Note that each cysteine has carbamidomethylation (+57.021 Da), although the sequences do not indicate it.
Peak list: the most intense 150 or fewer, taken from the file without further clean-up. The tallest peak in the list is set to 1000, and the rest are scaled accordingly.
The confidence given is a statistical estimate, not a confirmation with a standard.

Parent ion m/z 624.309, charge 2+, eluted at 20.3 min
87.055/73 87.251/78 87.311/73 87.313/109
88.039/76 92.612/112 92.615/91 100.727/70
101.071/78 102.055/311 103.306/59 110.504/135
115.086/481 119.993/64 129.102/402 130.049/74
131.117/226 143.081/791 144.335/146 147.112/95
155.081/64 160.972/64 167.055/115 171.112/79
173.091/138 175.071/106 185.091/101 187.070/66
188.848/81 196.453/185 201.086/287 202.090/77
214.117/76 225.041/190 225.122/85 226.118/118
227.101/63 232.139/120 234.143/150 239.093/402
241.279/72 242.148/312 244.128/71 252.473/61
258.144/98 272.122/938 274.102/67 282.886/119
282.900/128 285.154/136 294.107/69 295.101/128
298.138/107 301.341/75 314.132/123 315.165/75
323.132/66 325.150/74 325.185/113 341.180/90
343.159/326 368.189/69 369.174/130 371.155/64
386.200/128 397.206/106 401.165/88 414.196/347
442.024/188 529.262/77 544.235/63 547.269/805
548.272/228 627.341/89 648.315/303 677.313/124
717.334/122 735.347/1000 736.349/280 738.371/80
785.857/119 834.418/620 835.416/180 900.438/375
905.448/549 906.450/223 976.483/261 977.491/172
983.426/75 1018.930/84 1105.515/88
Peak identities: imm E 102.055 | a2 115.086 | y1-H2O 129.102 | b2 143.081 | y1 147.112 | int. AV 171.112 | int. AE-CO 173.091 | int. PS 185.091 | int. AE 201.086 | int. AE isotope 202.090 | y2 234.143 | int. AAV 242.148 | a3 244.128 | int. AVS 258.144 | b3 272.122 | int. PSE 314.132 | a4 315.165 | b4-H2O 325.150 | b4 343.159 | a5 386.200 | int. PSES 401.165 | b5 414.196 | y5-H2O 529.262 | y5 547.269 | y5 isotope 548.272 | y6 648.315 | y7-H2O 717.334 | y7 735.347 | y7 isotope 736.349 | y8 834.418 | y8 isotope 835.416 | y9 905.448 | y9 isotope 906.450 | y10 976.483 | y10 isotope 977.491
Candidate: AAEAAVSTPSESK, probability 99%
Chemical formula: C51H86N14O22
Explained intensity: 63%
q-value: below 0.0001
Protein: Replication termination factor 2 (RTF2, A0A671WPI8)
Organism: Sparus aurata
Order taken from the database: P9-E11

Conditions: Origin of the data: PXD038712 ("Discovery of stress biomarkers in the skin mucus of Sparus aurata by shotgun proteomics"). The specimen is from Sparus aurata. Skin mucus diluted, solubilised with DTT/EDTA buffer, cleaned up with a 2D clean-up kit, SP3 preparation, trypsin/LysC digestion; nanoLC C18 (50 cm) on Q Exactive, positive DDA top-10 HCD. The sample: material: skin mucus; treatment: hypoxia. Protease for the digest: trypsin. What were the spectra measured on? Q Exactive.